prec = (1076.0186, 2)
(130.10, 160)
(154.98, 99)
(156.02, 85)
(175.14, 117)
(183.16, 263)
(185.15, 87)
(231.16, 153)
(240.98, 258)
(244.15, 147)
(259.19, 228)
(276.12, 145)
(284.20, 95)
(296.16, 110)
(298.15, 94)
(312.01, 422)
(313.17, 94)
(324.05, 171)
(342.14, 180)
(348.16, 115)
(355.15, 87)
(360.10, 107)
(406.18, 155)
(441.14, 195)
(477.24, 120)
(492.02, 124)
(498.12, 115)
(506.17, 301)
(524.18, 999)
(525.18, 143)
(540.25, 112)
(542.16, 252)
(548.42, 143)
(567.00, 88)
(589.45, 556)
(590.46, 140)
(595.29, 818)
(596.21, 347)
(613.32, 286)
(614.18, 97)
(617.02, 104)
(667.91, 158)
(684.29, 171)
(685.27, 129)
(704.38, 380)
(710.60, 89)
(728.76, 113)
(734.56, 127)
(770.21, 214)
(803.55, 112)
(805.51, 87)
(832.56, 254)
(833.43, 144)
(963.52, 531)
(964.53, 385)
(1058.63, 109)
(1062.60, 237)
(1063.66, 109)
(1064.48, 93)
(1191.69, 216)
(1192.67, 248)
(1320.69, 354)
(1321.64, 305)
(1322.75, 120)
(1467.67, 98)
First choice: [Gln->pyro-Glu]-QAEETAAFEEVMKDLSLTR [99%]
Modified residues: cyclisation to pyroglutamate on the N-terminus
Monoisotopic mass: 2150.0201 Da
Precursor error: +1.2 ppm
Matched intensity: 64%
Cleavages seen: 15 of 18
Measured neutral mass: 2150.023 Da
Residues the ladder does not order: Q1-A2, L15-L17
Peak identities:
(130.10, 160) <n/a>
(154.98, 99) <n/a>
(156.02, 85) <n/a>
(175.14, 117) <y1>
(183.16, 263) <b2>
(185.15, 87) <n/a>
(231.16, 153) <n/a>
(240.98, 258) <n/a>
(244.15, 147) <n/a>
(259.19, 228) <y2-NH3>
(276.12, 145) <y2>
(284.20, 95) <a3>
(296.16, 110) <n/a>
(298.15, 94) <n/a>
(312.01, 422) <b3>
(313.17, 94) <n/a>
(324.05, 171) <n/a>
(342.14, 180) <n/a>
(348.16, 115) <n/a>
(355.15, 87) <n/a>
(360.10, 107) <n/a>
(406.18, 155) <n/a>
(441.14, 195) <b4>
(477.24, 120) <n/a>
(492.02, 124) <n/a>
(498.12, 115) <n/a>
(506.17, 301) <n/a>
(524.18, 999) <b5-H2O>
(525.18, 143) <n/a>
(540.25, 112) <n/a>
(542.16, 252) <b5>
(548.42, 143) <n/a>
(567.00, 88) <n/a>
(589.45, 556) <y5>
(590.46, 140) <y5 isotope>
(595.29, 818) <b6-H2O>
(596.21, 347) <b6-H2O isotope>
(613.32, 286) <b6>
(614.18, 97) <b6 isotope>
(617.02, 104) <n/a>
(667.91, 158) <n/a>
(684.29, 171) <b7>
(685.27, 129) <n/a>
(704.38, 380) <y6>
(710.60, 89) <n/a>
(728.76, 113) <n/a>
(734.56, 127) <y12++>
(770.21, 214) <n/a>
(803.55, 112) <n/a>
(805.51, 87) <y14++>
(832.56, 254) <y7>
(833.43, 144) <y7 isotope>
(963.52, 531) <y8>
(964.53, 385) <y8 isotope>
(1058.63, 109) <n/a>
(1062.60, 237) <y9>
(1063.66, 109) <y9 isotope>
(1064.48, 93) <n/a>
(1191.69, 216) <y10>
(1192.67, 248) <n/a>
(1320.69, 354) <y11>
(1321.64, 305) <y11 isotope>
(1322.75, 120) <n/a>
(1467.67, 98) <y12>

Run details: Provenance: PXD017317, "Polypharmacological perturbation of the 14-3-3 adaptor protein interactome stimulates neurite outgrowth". Sample organism: Rattus norvegicus. Recorded for this sample: material: cortical neuron lysate; time: 7 days in vitro; extract: GST-14-3-3 epsilon pull-down. Proteins were proteolysed with trypsin. The mass spectrometer used for acquisition was Orbitrap Fusion. Fragment tolerance: 0.5 m/z.